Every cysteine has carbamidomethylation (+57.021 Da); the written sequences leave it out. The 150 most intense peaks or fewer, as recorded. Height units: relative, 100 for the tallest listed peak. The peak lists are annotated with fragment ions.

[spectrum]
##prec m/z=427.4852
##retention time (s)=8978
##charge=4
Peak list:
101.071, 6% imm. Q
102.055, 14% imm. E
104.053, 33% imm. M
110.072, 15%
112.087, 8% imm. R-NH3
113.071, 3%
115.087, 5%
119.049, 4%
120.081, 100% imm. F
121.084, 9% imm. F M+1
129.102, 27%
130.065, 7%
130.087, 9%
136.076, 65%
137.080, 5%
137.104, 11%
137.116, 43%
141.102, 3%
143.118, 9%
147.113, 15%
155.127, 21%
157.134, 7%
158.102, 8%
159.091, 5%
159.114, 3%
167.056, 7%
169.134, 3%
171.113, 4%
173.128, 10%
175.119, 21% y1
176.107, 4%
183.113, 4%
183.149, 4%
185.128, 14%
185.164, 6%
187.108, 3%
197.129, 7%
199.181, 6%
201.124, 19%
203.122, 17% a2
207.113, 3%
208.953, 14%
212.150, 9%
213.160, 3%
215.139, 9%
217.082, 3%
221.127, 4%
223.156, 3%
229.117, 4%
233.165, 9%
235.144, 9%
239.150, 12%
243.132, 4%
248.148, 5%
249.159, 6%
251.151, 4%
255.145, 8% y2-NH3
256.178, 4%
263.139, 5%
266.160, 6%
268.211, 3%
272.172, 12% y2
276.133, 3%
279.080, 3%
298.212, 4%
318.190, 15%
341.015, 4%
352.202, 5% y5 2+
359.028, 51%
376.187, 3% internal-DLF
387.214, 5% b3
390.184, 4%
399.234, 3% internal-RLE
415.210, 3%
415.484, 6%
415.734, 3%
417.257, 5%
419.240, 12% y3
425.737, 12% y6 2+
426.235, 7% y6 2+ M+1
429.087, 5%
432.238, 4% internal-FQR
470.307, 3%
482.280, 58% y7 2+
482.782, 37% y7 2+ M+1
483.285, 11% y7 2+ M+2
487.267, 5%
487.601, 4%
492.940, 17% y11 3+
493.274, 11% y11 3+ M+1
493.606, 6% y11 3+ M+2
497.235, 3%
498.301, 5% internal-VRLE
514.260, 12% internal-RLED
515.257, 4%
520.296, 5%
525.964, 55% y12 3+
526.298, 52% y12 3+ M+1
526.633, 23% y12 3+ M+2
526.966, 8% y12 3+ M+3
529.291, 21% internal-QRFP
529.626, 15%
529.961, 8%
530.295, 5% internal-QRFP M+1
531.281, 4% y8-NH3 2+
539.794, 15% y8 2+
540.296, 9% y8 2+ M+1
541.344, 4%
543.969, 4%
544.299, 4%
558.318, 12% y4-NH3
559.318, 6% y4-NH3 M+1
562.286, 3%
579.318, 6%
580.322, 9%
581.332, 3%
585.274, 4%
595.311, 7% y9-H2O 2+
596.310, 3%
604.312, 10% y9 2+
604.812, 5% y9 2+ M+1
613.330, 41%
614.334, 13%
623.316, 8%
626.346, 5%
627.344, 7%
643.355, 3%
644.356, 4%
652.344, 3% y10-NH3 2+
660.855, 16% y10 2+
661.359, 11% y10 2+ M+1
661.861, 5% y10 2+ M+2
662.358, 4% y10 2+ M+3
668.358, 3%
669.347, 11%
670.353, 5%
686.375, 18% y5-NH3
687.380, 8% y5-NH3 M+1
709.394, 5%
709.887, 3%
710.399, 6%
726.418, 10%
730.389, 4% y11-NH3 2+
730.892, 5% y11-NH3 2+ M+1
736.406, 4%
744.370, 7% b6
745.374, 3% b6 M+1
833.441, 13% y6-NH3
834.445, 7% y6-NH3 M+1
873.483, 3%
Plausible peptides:
#1 MVRLEDLFQRFPR - 0.99
Chemical formula: C77H123N23O19S | Monoisotopic mass: 1705.9086 Da | Precursor error: +1.8 ppm | Explained intensity: 49% | Protein: Lysophospholipase D GDPD3 (GDPD3, Q7L5L3) | Protein positions: 132-144

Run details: The sample is from Homo sapiens. Recorded for this sample: material: breast tumour tissue (FFPE) spiked with super-SILAC mix. The protein sample was treated with trypsin for digestion. Fragmentation was carried out by HCD.